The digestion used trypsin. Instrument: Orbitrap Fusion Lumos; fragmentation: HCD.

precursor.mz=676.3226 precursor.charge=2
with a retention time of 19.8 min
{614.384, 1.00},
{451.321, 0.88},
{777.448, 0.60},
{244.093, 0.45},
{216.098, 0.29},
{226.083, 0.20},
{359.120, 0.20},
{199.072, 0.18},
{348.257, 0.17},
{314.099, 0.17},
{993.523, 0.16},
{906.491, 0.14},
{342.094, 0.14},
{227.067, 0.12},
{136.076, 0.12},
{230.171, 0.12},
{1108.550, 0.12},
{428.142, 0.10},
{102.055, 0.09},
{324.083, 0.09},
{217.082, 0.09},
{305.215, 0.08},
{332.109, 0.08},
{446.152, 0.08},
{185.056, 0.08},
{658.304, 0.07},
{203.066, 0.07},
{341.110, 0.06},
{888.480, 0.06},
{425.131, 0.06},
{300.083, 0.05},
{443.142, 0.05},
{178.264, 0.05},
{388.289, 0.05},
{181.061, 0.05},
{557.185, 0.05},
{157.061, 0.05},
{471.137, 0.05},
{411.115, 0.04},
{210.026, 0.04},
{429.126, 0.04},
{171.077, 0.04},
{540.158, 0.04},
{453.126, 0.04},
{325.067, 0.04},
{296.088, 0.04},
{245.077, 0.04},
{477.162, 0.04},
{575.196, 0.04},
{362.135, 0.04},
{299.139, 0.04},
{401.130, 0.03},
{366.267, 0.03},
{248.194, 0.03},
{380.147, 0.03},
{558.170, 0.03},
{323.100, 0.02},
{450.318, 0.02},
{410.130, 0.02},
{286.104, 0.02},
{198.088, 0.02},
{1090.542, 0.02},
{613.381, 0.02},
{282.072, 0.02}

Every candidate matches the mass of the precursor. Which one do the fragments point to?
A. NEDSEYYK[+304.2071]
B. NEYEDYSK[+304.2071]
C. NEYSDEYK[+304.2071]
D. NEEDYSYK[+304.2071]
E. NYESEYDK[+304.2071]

A, namely NEDSEYYK[+304.2071]. Count of matched b and y ions: 10 for A, 3 for B, 4 for C, 4 for D and 1 for E.

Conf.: 99%
Matched peaks:
451.321,y1
614.384,y2
777.448,y3
906.491,y4
993.523,y5
1108.550,y6
244.093,b2
359.120,b3
446.152,b4
575.196,b5
888.480,y4-18
1090.542,y6-18
226.083,b2-18
227.067,b2-17
341.110,b3-18
342.094,b3-17
428.142,b4-18
429.126,b4-17
557.185,b5-18
558.170,b5-17
216.098,a2
185.056,int(DS-18)
199.072,int(SE-18)
203.066,int(DS)
217.082,int(SE)
245.077,int(ED)
314.099,int(EDS-18)
332.109,int(EDS)
362.135,int(SEY-18)
380.147,int(SEY)
102.055,imm. E
136.076,imm. Y
305.215,whole tag